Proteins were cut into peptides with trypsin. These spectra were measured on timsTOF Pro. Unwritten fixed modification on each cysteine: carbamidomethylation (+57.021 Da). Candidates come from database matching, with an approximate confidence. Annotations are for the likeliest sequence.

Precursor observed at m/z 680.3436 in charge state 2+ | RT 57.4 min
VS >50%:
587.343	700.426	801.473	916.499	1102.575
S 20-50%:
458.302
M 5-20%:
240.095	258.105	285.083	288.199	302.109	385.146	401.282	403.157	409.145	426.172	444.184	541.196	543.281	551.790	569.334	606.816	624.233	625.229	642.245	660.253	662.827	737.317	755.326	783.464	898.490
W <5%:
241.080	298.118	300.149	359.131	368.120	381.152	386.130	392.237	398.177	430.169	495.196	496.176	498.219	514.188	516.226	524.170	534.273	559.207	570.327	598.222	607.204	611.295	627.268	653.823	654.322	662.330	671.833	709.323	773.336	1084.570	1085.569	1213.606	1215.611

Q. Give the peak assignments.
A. {"b2-H2O": 240.10, "b2-NH3": 241.08, "b2": 258.11, "y2": 288.20, "internal-WD": 302.11, "internal-WDT-H2O": 385.15, "y7-H2O(2+)": 392.24, "y3": 401.28, "internal-WDT": 403.16, "b3-H2O": 426.17, "internal-QWD": 430.17, "b3": 444.18, "y4": 458.30, "b4-H2O": 541.20, "y9-NH3(2+)": 543.28, "y9(2+)": 551.79, "b4": 559.21, "y5-H2O": 569.33, "y5": 587.34, "y10-H2O(2+)": 606.82, "b5-H2O": 642.25, "b5": 660.25, "parent-NH3(2+)": 671.83, "y6": 700.43, "b6-H2O": 755.33, "b6": 773.34, "y7-H2O": 783.46, "y7": 801.47, "y8-H2O": 898.49, "y8": 916.50, "y9-H2O": 1084.57, "y9-H2O 13C": 1085.57, "y9": 1102.58, "y10-NH3": 1213.61}

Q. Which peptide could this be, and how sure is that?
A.
1) EQWDTIEGLIR (very strong, 99%)

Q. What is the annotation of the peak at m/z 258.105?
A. The signal at m/z 258.105 corresponds to b2, namely the first 2 residues (EQ), charge 1+.